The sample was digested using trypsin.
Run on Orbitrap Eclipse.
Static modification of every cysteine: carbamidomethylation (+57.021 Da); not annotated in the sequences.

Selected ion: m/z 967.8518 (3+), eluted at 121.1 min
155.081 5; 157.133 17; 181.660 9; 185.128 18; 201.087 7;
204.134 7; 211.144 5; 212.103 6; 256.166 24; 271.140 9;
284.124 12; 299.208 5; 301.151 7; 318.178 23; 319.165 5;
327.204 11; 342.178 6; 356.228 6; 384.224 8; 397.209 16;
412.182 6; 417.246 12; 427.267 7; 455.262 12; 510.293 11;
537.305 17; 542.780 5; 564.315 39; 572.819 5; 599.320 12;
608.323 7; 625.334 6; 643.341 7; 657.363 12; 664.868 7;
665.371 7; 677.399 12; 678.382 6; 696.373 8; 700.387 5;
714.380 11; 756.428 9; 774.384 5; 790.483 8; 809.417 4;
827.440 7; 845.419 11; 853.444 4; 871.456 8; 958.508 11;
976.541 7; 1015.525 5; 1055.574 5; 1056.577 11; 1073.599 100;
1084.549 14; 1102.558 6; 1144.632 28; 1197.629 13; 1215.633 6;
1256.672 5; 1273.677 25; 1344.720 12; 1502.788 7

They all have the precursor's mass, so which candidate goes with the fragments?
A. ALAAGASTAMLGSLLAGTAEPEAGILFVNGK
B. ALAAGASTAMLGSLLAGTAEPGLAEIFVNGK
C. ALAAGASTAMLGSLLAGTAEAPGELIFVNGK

C; ALAAGASTAMLGSLLAGTAEAPGELIFVNGK. Number of matched b and y ions: 23 for A, 22 for B and 26 for C.

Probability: 99%
Matched peaks:
ion	m/z
int. PG	155.081
a2	157.133
b2	185.128
int. AE	201.087
y2	204.134
b3	256.166
int. VNG	271.140
int. PGE	284.124
a4	299.208
y3-17	301.151
y3	318.178
b4	327.204
a5	356.228
b5	384.224
int. PGEL	397.209
y4	417.246
a6	427.267
b6	455.262
int. PGELI	510.293
y10^2	537.305
y5	564.315
y11^2	572.819
b8-18	625.334
b8	643.341
int. PGELIF	657.363
y6	677.399
b9-18	696.373
b9	714.380
y7	790.483
b10	845.419
b11	958.508
y9	976.541
b12	1015.525
y10-17	1056.577
y10	1073.599
b13-18	1084.549
b13	1102.558
y11	1144.632
b14-18	1197.629
b14	1215.633
y12	1273.677
y13	1344.720
y15	1502.788